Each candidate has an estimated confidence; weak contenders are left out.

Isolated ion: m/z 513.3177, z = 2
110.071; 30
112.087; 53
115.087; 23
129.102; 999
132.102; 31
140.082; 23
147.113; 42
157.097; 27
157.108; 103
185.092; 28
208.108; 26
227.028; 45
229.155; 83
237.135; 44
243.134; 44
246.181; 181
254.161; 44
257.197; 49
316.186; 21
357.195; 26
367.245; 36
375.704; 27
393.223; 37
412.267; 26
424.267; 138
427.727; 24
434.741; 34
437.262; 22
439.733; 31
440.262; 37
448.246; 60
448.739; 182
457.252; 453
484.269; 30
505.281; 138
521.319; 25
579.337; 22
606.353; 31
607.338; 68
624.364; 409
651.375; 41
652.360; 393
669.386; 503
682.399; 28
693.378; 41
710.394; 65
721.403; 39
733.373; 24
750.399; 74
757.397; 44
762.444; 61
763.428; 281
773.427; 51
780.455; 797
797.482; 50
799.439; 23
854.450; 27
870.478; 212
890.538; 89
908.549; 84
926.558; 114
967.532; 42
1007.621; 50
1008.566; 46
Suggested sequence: RPIGPMKKV
Confidence in the match: high, 99%
Other possibilities: nothing close
PTMs: none
Elemental formula: C46H84N14O10S
Backbone bonds with an ion: 7 of 8
Taxon: Homo sapiens
Stretches of unproven order: R1-P2
Matched peaks:
112.087  immonium R-NH3
229.155  y2-NH3
237.135  b2-NH3
246.181  y2
254.161  b2
357.195  internal PMK
367.245  b3
424.267  b4
521.319  b5
624.364  a6
652.360  b6
762.444  b7-H2O
763.428  b7-NH3
780.455  b7
890.538  b8-H2O
908.549  b8

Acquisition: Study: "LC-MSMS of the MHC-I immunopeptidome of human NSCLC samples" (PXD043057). Source organism: Homo sapiens. Recorded for this sample: material: lung tumor tissue; clinical group: non-small cell lung carcinoma; extract: MHC class I immunoprecipitation (W6/32), eluted peptides. Keep in mind that nobody digested this sample with a protease before measuring it. Source instrument: orbitrap.